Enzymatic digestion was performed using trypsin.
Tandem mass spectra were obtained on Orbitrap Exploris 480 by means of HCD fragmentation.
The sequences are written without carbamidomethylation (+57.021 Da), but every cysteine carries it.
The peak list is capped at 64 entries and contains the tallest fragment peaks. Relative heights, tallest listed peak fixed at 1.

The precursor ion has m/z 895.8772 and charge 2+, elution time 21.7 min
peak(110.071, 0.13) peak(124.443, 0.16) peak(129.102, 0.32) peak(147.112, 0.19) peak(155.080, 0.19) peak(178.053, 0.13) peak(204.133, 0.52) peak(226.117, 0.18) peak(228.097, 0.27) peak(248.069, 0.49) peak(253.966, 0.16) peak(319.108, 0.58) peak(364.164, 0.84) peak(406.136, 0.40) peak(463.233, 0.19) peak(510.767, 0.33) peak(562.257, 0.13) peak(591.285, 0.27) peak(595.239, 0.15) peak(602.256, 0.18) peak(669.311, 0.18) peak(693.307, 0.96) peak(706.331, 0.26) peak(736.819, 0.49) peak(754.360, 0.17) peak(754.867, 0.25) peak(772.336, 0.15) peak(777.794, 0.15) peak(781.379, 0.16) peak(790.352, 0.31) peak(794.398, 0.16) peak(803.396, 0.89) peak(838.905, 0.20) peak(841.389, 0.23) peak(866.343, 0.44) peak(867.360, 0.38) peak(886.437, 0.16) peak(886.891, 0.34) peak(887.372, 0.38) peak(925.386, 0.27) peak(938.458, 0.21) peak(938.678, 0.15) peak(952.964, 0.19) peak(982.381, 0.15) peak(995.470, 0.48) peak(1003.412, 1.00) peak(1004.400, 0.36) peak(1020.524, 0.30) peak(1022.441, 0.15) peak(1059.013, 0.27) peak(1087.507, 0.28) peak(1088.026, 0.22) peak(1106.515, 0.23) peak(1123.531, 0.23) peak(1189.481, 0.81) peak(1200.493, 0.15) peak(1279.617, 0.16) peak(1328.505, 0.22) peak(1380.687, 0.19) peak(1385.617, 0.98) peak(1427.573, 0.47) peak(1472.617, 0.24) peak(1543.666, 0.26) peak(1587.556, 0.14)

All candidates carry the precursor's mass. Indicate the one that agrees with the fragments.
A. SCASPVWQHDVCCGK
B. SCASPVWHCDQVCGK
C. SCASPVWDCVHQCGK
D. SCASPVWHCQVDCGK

The answer is B, SCASPVWHCDQVCGK. Matched b and y fragment ions: 17 for A, 23 for B, 17 for C and 20 for D.

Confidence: 99%
What each peak is:
110.071	Imm-H
129.102	y1-H2O
147.112	y1
204.133	y2
248.069	b2
319.108	b3
364.164	y3
406.136	b4
463.233	y4
591.285	y5
595.239	y9++
602.256	b6
693.307	y11++
706.331	y6
736.819	y12++
772.336	y13++
866.343	y7
887.372	precursor-NH3++
925.386	b8
1003.412	y8
1189.481	y9
1328.505	b11
1385.617	y11
1427.573	b12
1472.617	y12
1543.666	y13